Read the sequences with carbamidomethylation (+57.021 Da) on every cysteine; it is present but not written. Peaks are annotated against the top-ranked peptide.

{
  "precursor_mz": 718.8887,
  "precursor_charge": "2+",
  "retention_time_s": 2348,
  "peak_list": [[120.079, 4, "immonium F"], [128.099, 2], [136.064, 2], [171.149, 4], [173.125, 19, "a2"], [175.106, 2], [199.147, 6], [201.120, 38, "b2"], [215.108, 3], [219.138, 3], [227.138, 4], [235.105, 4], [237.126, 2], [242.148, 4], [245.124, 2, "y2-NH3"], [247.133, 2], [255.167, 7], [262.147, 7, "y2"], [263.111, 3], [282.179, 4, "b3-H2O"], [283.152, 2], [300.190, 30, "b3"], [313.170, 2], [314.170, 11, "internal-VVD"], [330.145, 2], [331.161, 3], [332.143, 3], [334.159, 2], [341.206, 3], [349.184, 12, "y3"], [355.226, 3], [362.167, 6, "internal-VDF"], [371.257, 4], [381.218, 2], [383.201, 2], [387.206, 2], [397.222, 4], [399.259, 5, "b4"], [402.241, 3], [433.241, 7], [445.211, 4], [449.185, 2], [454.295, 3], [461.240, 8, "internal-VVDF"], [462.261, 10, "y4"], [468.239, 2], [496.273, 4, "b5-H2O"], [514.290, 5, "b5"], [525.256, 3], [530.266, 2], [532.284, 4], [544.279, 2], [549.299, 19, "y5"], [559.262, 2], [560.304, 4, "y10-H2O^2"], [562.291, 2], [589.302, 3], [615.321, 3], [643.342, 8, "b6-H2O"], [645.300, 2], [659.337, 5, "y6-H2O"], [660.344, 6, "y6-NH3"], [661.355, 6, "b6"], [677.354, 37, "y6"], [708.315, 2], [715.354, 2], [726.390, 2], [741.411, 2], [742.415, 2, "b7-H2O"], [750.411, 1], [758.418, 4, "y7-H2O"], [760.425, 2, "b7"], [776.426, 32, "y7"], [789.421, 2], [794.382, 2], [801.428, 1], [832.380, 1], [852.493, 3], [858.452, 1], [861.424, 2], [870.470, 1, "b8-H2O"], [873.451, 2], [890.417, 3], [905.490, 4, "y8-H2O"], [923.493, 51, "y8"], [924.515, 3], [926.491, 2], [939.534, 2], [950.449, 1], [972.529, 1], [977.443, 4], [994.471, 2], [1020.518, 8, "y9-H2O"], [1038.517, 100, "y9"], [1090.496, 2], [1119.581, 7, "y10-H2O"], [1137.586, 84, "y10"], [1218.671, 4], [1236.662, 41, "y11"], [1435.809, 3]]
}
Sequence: SIVVDFVQSLSSR
Reliability: 99%
Theoretical neutral mass: 1435.7671 Da | Mass error: -3.0 ppm | Share of listed intensity explained: 77% | Bond coverage: 10 of 12 | Neutral mass: 1435.763 Da | Order taken from the database: S1-I2, S12-R13

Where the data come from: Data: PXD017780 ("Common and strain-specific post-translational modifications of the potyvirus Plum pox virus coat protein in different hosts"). Sample conditions: material: purified virions; extract: phosphopeptide enrichment (IMAC). Protein digestion was performed with trypsin. Acquisition was done on TripleTOF 5600.